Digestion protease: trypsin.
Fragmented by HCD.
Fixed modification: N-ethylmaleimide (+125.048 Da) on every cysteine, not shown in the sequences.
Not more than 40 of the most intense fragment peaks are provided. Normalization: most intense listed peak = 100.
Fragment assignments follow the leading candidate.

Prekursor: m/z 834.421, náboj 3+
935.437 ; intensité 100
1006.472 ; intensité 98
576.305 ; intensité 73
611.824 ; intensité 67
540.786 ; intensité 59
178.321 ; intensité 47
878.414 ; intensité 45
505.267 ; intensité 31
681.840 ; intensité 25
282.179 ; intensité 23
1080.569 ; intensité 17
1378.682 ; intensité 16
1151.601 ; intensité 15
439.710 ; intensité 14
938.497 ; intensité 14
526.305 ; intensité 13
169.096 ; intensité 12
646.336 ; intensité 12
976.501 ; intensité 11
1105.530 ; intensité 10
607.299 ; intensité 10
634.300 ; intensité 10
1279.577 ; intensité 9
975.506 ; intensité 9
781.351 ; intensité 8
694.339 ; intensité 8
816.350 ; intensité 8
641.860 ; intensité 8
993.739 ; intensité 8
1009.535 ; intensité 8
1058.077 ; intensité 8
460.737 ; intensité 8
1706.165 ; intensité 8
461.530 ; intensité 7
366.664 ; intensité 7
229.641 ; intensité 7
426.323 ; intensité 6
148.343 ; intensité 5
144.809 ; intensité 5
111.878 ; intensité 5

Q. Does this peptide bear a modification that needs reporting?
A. The answer is no.

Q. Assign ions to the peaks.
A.
mz,ion
607.30,y6
694.34,y7
781.35,y8
878.41,y9
439.71,y9^2+
935.44,y10
1006.47,y11
1105.53,y12
169.10,b2
282.18,b3
526.31,b5
938.50,b9
1009.54,b10
1080.57,b11
1151.60,b12
1378.68,b15-H2O

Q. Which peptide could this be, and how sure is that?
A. PALPFPDTVAAAASSVAGPSSGSSTQK
Estimated confidence: almost certain, 99%
Lower-ranked matches: none

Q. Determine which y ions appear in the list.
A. y6, y7, y8, y9, y10, y11 and y12.

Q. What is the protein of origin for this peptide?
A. Alpha-aminoadipate reductase (FGENESH: predicted gene_10.165, A0A0K3CL97, Rhodotorula toruloides), residues 937 to 963.